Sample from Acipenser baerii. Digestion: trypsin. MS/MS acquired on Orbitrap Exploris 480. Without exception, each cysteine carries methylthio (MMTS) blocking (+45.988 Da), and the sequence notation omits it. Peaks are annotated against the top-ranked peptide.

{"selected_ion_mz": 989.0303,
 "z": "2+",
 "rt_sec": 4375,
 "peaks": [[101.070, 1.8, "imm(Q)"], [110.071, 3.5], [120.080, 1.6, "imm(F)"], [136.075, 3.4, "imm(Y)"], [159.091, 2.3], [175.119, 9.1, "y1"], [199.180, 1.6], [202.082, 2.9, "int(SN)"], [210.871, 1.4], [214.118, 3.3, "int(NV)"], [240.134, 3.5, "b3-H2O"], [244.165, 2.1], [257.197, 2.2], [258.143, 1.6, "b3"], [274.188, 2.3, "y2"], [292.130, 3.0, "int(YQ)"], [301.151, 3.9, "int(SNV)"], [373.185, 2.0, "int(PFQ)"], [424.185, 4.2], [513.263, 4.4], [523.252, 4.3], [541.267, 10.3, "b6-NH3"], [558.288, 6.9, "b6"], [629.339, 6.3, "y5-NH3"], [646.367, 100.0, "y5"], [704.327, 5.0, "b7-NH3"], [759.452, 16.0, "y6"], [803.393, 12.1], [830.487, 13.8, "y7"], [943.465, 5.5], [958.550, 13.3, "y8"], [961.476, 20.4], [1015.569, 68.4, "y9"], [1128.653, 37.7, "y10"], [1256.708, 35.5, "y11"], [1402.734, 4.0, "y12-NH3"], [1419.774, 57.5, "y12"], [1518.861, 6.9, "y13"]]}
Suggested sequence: GSLSNVYQLGQAIPFQVR
Confidence: secure
Modifications: none; Elemental formula: C89H141N25O26; Monoisotopic mass: 1976.0480 Da; Intensity explained: 87%; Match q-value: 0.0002; Precursor neutral mass: 1976.046 Da; Residues the ladder does not order: G1-L3, S4-N5, P14-Q16